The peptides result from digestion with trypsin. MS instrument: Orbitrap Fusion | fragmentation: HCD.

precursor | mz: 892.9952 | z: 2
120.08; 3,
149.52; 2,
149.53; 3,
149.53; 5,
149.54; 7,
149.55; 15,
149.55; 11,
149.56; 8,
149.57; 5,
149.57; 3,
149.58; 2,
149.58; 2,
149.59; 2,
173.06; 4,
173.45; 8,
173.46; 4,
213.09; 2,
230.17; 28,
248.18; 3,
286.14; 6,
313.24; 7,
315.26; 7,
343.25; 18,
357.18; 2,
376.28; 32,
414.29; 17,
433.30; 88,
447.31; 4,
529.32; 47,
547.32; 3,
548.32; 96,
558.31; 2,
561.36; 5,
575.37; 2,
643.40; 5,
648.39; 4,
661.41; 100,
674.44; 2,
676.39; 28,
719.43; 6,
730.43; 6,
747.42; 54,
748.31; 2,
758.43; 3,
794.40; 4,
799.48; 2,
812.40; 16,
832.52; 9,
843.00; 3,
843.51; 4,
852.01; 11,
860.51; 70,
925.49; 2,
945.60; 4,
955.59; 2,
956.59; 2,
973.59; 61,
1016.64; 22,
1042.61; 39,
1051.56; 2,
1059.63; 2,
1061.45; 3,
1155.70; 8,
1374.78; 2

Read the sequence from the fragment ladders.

The neutral mass of the precursor (m/z 892.9952, 2+) is 1783.976 Da.

In the y series, reading runs from the C-terminus and begins at water plus a proton (19.018):
y1 376.28: +357.26 = K(+229.16)
y2 433.30: +57.02 = G
y3 548.32: +115.02 = D
y4 661.41: +113.09 = L/I
y5 812.40: +150.99 = C(+47.98)
y6 925.49: +113.09 = L/I
Difference between MH+ and the last y ion: 859.49 = unidentified residues

b ions, from the N-terminus, starting at a proton (1.007):
b1 343.25: +342.24 = L/I with the terminal +229.16
b2 414.29: +71.04 = A
b3 529.32: +115.03 = D
b4 676.39: +147.07 = F
b5 747.42: +71.03 = A
b6 860.51: +113.09 = L/I
b7 973.59: +113.08 = L/I

Match = [TMT6plex]-LADFALLC[Trioxidation]LDGK[TMT6plex], mass (calc.) = 1783.980 Da. Caveat: nothing in these steps tells L from I.

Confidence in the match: 90%
Labelled peaks:
mz,ion
376.28,y1
433.30,y2
548.32,y3
661.41,y4
812.40,y5
925.49,y6
343.25,b1
414.29,b2
529.32,b3
676.39,b4
747.42,b5
860.51,b6
973.59,b7
643.40,y4-H2O
794.40,y5-H2O
315.26,a1
648.39,a4
719.43,a5
832.52,a6
945.60,a7
173.06,internal-DG
286.14,internal-LDG
120.08,imm F
230.17,whole tag